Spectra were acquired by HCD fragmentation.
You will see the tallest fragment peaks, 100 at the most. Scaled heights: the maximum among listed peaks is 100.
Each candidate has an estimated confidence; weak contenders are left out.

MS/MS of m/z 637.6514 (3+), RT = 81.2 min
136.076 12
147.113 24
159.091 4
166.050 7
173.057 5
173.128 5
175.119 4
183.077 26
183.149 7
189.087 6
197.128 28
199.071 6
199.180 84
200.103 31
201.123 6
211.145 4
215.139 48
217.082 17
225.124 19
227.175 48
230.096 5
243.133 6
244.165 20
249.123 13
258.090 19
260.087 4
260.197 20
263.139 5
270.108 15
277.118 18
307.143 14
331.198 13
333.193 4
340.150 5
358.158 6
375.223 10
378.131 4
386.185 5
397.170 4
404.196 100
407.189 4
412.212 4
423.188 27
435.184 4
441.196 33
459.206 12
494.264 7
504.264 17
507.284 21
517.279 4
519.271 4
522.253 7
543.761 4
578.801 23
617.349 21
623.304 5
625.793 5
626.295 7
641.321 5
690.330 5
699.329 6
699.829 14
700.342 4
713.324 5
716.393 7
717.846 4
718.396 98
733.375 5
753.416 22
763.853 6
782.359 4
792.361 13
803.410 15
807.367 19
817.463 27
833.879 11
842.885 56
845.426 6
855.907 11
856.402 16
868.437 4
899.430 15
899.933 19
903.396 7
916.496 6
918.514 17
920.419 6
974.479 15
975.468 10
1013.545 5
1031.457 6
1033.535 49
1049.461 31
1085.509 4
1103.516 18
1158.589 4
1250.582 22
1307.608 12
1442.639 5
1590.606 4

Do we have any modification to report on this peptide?
No, none.

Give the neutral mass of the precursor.
By the relation M = (m/z − 1.00728) × 3, M is 1909.932 Da.

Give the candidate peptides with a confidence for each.
  ILASEFFEEEKQESPK	high, 99%

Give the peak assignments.
199.180 [a2+], 842.885 [y14++], 227.175 [b2+], 147.113 [y1+], 1250.582 [y10+], 244.165 [y2+], 899.933 [y15++ 13C], 807.367 [y13++], 1103.516 [y9+], 899.430 [y15++], 974.479 [y8+], 331.198 [y3+], 833.879 [y14-H2O++], 716.393 [y6+], 626.295 [y10++ 13C], 845.426 [y7+], 699.329 [y11++], 763.853 [y12++], 625.793 [y10++], 690.330 [y11-H2O++], 1085.509 [y9-H2O+], 717.846 [b12-NH3++], 435.184 [internal ASEF], 782.359 [b13-NH3++]

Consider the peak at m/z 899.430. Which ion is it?
The ion y15++ gives the peak at m/z 899.430; it corresponds to the last 15 residues (LASEFFEEEKQESPK), charge 2+.